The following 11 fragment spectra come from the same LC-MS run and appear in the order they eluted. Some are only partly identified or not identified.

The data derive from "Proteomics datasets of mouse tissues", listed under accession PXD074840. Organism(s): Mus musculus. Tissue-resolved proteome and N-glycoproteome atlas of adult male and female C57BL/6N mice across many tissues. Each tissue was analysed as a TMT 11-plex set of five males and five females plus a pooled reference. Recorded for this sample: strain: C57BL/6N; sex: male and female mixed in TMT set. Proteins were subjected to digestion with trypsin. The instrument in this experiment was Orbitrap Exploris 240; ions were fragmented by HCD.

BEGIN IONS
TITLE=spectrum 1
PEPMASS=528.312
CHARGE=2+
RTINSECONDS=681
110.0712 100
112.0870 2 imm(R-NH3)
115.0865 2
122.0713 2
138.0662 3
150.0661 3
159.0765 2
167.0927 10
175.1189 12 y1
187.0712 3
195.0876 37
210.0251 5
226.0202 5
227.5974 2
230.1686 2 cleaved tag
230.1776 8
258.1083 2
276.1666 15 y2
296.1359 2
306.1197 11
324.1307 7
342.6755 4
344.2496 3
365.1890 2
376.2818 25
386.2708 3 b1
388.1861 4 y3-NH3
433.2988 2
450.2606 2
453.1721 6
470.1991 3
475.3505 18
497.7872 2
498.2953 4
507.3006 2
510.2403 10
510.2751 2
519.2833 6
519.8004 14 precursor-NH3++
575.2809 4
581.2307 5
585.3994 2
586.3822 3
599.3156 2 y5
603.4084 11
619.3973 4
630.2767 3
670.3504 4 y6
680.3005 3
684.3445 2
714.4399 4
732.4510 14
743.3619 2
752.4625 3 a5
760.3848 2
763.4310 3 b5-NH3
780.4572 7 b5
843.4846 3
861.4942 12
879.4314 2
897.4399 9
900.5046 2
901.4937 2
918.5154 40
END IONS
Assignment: (+229.16)-RAPPETR
Certainty: 90%
Modified residues: a TMT 6/10/11-plex tag on the N-terminus
Elemental formula: C42[13C]4H79N14[15N]O13
Intensity explained: 14%
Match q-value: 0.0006

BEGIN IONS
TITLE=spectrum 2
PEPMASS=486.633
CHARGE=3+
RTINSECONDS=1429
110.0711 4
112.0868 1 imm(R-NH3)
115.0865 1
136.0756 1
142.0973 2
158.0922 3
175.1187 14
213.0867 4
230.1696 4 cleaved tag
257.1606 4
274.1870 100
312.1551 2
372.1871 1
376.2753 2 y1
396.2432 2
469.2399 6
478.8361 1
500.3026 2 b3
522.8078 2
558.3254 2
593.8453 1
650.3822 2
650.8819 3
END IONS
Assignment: (+229.16)-AAQPLRSEK(+229.16)
Certainty: 90%
Modified residues: a TMT 6/10/11-plex tag on the N-terminus and a TMT 6/10/11-plex tag on K9
Elemental formula: C58[13C]8H114N16[15N]2O18
Intensity explained: 5%
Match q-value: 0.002

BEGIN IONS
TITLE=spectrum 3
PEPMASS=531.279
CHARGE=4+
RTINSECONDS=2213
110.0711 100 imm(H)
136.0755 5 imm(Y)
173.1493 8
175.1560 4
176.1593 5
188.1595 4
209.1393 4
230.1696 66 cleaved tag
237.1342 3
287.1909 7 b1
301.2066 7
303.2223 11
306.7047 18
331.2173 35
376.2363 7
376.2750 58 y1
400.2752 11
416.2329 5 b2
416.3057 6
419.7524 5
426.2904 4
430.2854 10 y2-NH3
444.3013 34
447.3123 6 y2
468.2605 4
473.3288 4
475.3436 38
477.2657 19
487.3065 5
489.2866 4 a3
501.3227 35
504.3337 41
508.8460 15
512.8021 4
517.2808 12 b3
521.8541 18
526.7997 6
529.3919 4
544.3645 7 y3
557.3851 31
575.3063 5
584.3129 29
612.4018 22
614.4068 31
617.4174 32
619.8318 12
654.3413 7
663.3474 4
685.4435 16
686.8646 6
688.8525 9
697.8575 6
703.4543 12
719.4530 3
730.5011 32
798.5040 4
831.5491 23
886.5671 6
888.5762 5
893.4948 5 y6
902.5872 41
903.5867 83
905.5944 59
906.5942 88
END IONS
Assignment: (+229.16)-GETISGGNFHGEYPAK(+229.16)
Certainty: 90%
Modified residues: a TMT 6/10/11-plex tag on the N-terminus and a TMT 6/10/11-plex tag on K16
Elemental formula: C89[13C]8H146N22[15N]2O29
Intensity explained: 23%
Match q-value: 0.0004

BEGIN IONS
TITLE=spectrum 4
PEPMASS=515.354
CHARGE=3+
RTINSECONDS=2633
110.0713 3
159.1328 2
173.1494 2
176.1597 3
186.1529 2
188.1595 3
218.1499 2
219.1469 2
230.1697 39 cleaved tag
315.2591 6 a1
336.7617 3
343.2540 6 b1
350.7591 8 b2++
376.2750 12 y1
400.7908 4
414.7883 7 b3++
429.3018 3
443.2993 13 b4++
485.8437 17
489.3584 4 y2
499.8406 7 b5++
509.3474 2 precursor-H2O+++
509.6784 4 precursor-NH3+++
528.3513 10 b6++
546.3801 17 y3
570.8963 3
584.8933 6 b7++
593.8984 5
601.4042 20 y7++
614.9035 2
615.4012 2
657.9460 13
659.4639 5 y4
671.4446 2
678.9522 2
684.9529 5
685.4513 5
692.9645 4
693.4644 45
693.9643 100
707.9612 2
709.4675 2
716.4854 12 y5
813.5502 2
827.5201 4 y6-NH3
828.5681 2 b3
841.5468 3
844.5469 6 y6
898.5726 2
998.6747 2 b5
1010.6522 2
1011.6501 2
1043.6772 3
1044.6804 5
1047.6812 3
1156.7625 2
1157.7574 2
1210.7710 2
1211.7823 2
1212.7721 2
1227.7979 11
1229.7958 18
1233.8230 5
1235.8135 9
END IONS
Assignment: (+229.16)-IK(+229.16)QGLGLK(+229.16)
Certainty: 99%
Modified residues: a TMT 6/10/11-plex tag on the N-terminus, a TMT 6/10/11-plex tag on K2 and a TMT 6/10/11-plex tag on K8
Elemental formula: C63[13C]12H133N14[15N]3O16
Intensity explained: 38%
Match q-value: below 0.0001

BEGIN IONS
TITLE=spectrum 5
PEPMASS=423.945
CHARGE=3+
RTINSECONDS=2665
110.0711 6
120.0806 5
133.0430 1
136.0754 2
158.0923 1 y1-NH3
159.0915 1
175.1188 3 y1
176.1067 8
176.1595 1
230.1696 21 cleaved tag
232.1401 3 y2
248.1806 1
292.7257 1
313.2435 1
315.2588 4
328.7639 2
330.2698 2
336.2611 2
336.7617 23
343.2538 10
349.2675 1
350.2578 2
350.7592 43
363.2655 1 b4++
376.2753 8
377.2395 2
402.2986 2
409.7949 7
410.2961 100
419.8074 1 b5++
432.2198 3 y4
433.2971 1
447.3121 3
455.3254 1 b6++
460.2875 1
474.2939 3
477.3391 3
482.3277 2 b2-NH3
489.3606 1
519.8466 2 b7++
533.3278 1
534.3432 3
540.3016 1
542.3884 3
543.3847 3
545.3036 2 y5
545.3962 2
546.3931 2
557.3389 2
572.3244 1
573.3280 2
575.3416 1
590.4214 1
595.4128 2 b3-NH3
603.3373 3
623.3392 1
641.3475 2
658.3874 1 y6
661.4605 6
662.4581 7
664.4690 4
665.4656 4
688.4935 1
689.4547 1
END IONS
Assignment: (+229.16)-RIILLAEGR
Certainty: 90%
Modified residues: a TMT 6/10/11-plex tag on the N-terminus
Elemental formula: C54[13C]4H105N16[15N]O14
Intensity explained: 13%
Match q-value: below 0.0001

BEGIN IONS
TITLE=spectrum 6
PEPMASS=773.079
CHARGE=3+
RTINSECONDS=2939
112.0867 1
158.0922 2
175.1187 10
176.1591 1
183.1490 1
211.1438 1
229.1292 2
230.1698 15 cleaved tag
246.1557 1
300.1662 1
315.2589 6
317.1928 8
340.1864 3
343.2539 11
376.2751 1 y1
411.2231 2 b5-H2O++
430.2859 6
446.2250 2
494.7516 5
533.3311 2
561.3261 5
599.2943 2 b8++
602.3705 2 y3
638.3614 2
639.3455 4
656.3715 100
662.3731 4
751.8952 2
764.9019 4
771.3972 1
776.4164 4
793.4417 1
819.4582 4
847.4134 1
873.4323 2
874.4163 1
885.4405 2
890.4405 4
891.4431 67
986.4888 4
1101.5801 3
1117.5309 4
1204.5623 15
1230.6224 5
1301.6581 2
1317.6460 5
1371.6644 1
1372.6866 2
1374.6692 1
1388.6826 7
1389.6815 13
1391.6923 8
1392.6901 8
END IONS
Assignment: (+229.16)-TNWHATEQYIIEPEK(+229.16)
Certainty: 60%
Other possibilities: (+229.16)-LSMM(+15.99)AARPGSRPGSRWRR 5%
Another sequence also explains some of the peaks.
Probably co-isolated: (+229.16)-LSMTNDPLEAAR [z=2] - y1 175.1187 | y2 246.1557 | y3 317.1928 | b2 430.2859 | b3 561.3261 | y6 656.3715 | b4 662.3731 | y7 771.3972 | b5 776.4164 | y8 885.4405 | b6 891.4431 | y9 986.4888 | b8 1101.5801 | y10 1117.5309 | y11 1204.5623 | b9 1230.6224 | b10 1301.6581

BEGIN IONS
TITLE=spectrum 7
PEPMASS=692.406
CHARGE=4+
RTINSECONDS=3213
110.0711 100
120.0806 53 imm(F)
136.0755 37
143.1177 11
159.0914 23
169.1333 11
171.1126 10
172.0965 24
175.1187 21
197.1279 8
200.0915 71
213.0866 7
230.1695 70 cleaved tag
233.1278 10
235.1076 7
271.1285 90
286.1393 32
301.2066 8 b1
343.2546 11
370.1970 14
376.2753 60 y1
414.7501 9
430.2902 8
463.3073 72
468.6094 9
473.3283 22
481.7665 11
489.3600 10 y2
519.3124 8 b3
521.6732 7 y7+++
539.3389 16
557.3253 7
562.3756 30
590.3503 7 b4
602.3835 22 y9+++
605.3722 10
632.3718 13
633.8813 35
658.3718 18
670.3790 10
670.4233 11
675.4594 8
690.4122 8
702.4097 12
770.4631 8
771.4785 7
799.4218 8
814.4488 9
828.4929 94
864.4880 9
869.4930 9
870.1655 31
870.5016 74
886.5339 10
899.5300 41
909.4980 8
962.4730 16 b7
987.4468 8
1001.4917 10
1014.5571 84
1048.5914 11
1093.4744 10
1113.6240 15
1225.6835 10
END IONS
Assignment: (+229.16)-AFAAQEDLEK(+229.16)TK(+229.16)EELK(+229.16)
Certainty: 90%
Modified residues: a TMT 6/10/11-plex tag on the N-terminus, a TMT 6/10/11-plex tag on K10, a TMT 6/10/11-plex tag on K12 and a TMT 6/10/11-plex tag on K16
Elemental formula: C113[13C]16H212N24[15N]4O37
Intensity explained: 17%
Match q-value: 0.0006

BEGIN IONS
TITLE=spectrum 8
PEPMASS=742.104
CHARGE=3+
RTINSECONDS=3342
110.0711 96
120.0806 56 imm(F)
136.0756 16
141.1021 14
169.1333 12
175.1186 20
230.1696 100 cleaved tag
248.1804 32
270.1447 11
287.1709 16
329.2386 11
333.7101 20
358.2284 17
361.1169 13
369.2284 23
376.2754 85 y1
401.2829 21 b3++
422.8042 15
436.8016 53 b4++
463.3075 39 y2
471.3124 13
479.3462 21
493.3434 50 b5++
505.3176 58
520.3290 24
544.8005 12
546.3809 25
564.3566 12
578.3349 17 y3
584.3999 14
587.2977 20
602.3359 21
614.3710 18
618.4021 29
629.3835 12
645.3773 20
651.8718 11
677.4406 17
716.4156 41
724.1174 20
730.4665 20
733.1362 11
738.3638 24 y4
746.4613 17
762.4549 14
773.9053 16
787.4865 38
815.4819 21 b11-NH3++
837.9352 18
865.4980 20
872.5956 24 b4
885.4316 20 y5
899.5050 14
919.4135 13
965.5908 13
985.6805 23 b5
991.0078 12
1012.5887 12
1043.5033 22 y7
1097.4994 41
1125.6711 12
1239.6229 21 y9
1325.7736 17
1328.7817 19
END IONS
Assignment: (+229.16)-K(+229.16)LTAIPVSAFC(+57.02)DSK(+229.16)
Certainty: 99%
Modified residues: a TMT 6/10/11-plex tag on the N-terminus, a TMT 6/10/11-plex tag on K1, carbamidomethylation on C11 and a TMT 6/10/11-plex tag on K14
Elemental formula: C92[13C]12H173N20[15N]3O27S
Intensity explained: 36%
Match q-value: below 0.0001

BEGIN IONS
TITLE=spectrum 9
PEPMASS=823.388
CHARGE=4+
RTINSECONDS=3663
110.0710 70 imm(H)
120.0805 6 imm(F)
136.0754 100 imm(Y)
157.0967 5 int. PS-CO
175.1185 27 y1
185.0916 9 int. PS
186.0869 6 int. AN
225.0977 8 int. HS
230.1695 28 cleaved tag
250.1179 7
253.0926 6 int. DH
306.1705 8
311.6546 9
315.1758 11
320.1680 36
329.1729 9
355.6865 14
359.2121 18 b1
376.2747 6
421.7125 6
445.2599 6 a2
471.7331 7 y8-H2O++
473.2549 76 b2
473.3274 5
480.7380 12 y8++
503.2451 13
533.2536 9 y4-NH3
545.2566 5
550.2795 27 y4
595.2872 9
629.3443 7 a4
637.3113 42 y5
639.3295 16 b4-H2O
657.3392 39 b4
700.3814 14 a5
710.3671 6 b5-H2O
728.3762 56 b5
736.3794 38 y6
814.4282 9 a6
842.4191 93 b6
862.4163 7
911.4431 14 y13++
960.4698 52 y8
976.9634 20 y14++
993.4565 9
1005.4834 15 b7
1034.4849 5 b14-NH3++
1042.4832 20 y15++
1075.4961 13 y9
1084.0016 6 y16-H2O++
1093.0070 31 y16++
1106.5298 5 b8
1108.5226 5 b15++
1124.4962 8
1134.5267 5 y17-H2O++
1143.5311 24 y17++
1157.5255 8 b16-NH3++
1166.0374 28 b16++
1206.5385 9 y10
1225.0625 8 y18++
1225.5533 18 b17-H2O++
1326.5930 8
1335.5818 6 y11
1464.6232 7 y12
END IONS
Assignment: (+229.16)-ENPSANYTTMMK(+229.16)EEMDHSVSPFMR
Certainty: 99%
Modified residues: a TMT 6/10/11-plex tag on the N-terminus and a TMT 6/10/11-plex tag on K12
Elemental formula: C134[13C]8H222N34[15N]2O45S4
Intensity explained: 86%
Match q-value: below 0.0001

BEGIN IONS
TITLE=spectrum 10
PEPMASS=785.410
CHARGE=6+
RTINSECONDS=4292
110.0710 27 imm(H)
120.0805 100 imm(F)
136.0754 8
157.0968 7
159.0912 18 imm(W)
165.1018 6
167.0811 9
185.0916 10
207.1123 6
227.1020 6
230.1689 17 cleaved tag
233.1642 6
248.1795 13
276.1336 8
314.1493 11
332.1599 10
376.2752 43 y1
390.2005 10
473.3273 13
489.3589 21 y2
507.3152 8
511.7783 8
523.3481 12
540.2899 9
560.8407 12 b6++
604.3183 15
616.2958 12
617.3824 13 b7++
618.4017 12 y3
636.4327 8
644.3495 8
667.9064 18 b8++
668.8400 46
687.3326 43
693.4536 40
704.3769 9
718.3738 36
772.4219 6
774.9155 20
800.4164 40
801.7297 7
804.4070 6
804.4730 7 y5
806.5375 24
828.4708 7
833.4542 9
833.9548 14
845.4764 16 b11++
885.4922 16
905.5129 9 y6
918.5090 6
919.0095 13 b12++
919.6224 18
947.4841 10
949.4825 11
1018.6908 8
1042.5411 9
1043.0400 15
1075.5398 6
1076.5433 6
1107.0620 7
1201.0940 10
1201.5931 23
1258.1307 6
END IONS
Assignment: (+229.16)-FK(+229.16)ETGVITPEEFVAAGDHLVHHC(+57.02)PTWQWATGEELK(+229.16)
Certainty: 90%
Modified residues: a TMT 6/10/11-plex tag on the N-terminus, a TMT 6/10/11-plex tag on K2, carbamidomethylation on C23 and a TMT 6/10/11-plex tag on K35
Elemental formula: C207[13C]12H327N50[15N]3O60S
Intensity explained: 33%
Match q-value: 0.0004

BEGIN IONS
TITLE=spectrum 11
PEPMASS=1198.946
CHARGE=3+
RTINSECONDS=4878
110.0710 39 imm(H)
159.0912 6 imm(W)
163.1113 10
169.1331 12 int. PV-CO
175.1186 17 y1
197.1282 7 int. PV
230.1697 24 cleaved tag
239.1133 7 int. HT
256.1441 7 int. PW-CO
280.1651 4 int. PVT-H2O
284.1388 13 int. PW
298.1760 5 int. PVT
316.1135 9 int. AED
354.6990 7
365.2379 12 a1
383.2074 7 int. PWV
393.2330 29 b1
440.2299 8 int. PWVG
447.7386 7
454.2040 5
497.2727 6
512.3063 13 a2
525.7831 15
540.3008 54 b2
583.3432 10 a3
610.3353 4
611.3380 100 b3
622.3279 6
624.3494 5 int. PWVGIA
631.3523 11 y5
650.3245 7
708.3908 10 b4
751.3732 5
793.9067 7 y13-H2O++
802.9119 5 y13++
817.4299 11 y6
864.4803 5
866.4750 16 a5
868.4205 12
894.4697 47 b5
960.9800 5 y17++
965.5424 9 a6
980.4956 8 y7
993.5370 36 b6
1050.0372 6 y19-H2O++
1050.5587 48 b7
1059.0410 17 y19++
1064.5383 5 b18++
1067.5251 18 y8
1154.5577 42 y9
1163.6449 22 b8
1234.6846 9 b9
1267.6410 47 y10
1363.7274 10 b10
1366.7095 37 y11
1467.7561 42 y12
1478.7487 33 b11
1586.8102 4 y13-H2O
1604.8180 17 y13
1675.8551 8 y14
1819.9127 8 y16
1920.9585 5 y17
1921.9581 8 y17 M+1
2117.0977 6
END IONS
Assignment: (+229.16)-YFAPWVGIAEDPVTGSAHTVLSSYWSQQLR
Certainty: 99%
Modified residues: a TMT 6/10/11-plex tag on the N-terminus
Elemental formula: C164[13C]4H245N40[15N]O47
Intensity explained: 91%
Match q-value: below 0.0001